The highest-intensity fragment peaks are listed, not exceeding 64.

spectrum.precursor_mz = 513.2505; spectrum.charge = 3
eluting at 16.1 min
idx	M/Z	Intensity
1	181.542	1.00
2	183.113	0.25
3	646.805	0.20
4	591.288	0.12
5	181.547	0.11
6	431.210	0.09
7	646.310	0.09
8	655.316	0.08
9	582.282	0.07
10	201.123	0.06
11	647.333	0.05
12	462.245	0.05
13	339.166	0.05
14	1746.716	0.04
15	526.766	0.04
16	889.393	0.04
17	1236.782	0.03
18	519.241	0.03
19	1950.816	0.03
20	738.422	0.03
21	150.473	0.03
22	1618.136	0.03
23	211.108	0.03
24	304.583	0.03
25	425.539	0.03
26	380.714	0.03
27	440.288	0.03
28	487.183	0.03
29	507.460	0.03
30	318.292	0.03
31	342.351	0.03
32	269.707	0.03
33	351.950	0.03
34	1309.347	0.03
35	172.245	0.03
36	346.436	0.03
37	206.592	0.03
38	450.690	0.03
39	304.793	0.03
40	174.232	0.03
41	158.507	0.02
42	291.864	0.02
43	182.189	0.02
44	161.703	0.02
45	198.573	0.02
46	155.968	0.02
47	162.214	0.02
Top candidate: EVQEEYIKDEQK
Chance of being right: 99%
Runners-up: nothing close
Modifications: none
Calculated monoisotopic mass: 1536.7308 Da
Error: -0.7 ppm
Explained intensity: 28%
Bonds covered: 7 of 11
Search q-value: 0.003
Protein: 26S proteasome regulatory subunit 6B (PSMC4, P43686)
Location: 55-66
Protein's organism: Homo sapiens
Precursor neutral mass: 1536.730 Da
Fragment ions:
mz,ion
646.805,y10-NH3^2
591.288,y9^2
646.310,y10-H2O^2
655.316,y10^2
582.282,y9-H2O^2
201.123,a2
647.333,y5
462.245,y7^2
339.166,b3-H2O
526.766,y8^2
519.241,y4
211.108,b2-H2O
380.714,y6^2

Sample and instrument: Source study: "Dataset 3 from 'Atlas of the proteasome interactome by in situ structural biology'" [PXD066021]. The sample material stems from Homo sapiens. The digesting enzyme was trypsin. MS/MS acquired on Orbitrap Eclipse.